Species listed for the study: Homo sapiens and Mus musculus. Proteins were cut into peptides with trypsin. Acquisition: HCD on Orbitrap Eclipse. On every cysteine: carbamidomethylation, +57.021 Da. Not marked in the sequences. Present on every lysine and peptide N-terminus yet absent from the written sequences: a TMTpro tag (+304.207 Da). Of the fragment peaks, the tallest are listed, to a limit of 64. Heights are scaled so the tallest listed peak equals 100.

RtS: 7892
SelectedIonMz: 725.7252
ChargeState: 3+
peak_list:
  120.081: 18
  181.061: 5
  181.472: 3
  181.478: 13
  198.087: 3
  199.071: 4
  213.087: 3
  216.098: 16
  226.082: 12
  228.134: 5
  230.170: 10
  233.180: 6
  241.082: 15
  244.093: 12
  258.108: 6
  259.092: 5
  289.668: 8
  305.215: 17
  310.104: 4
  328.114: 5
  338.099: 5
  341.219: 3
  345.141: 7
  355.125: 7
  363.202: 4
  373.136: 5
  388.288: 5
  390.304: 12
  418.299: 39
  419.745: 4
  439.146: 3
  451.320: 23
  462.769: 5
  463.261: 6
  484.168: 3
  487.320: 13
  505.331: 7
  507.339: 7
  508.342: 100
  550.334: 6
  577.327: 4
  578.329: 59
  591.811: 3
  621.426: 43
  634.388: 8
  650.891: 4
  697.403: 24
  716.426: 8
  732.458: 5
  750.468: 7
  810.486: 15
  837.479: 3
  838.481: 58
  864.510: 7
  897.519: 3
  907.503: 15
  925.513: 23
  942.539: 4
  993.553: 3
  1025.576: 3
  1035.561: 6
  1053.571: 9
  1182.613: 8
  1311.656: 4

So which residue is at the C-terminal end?
Lysine, K.

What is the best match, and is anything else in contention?
ICFLSQEENELGK
How sure: high, 99%

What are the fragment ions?
  120.081 F immonium
  198.087 internal SQ-H2O
  216.098 internal SQ
  226.082 internal EN-H2O
  241.082 internal EE-H2O
  244.093 internal EN
  258.108 internal QE
  259.092 internal EE
  305.215 intact tag
  345.141 internal SQE
  355.125 internal EEN-H2O
  373.136 internal EEN
  390.304 a1
  418.299 b1
  451.320 y1
  508.342 y2
  550.334 a2
  578.329 b2
  621.426 y3
  697.403 a3
  732.458 y4-H2O
  750.468 y4
  810.486 a4
  838.481 b4
  864.510 y5
  897.519 a5
  907.503 b5-H2O
  925.513 b5
  993.553 y6
  1025.576 a6
  1035.561 b6-H2O
  1053.571 b6
  1182.613 b7
  1311.656 b8